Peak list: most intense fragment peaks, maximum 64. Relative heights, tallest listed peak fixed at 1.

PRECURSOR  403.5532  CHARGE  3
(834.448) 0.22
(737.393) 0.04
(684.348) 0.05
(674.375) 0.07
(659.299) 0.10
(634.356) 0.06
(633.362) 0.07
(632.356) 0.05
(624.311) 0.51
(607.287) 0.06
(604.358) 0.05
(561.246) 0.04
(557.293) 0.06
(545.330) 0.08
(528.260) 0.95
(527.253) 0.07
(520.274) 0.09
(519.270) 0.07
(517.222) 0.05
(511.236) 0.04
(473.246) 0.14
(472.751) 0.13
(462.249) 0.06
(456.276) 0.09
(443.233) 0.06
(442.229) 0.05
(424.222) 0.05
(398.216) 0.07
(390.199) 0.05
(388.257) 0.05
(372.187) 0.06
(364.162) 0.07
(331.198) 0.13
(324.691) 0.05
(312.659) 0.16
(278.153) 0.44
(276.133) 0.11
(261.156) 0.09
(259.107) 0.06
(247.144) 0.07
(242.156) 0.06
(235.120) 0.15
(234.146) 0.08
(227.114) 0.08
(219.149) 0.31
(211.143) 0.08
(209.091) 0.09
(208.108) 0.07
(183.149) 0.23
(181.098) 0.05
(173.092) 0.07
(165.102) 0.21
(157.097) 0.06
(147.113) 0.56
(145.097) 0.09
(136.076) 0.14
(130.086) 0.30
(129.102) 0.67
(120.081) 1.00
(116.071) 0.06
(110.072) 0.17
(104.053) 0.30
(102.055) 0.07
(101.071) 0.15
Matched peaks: 101.07 [imm(Q)], 102.06 [imm(E)], 110.07 [imm(H)], 120.08 [imm(F)], 129.10 [y1-H2O], 130.09 [y1-NH3], 147.11 [y1], 183.15 [internal PL-CO], 211.14 [internal PL], 219.15 [a2], 235.12 [internal PH], 247.14 [b2], 261.16 [y2], 276.13 [internal FQ], 312.66 [y5²⁺], 364.16 [internal PHE], 372.19 [y3-H2O], 390.20 [y3], 472.75 [y8-H2O²⁺], 473.25 [y8-NH3²⁺], 527.25 [y4], 607.29 [y5-NH3], 624.31 [y5], 737.39 [y6], 834.45 [y7]
Possible identities:
- VFQPLPHENK (confidence 0.99)
Formula: C56H85N15O15
Calculated mass: 1207.6350 Da
Precursor mass error: +2.3 ppm
Bond coverage: 8 of 9
From protein: Cystatin-B (Cstb, Q62426)
Location: 69-78
Species: Mus musculus
Residues whose order the peaks leave open: V1-F2

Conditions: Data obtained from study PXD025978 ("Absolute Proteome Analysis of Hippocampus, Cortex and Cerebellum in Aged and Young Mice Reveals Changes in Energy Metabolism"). In terms of species, the sample is from Mus musculus. The sample was digested using trypsin. These are HCD spectra acquired on Q Exactive HF.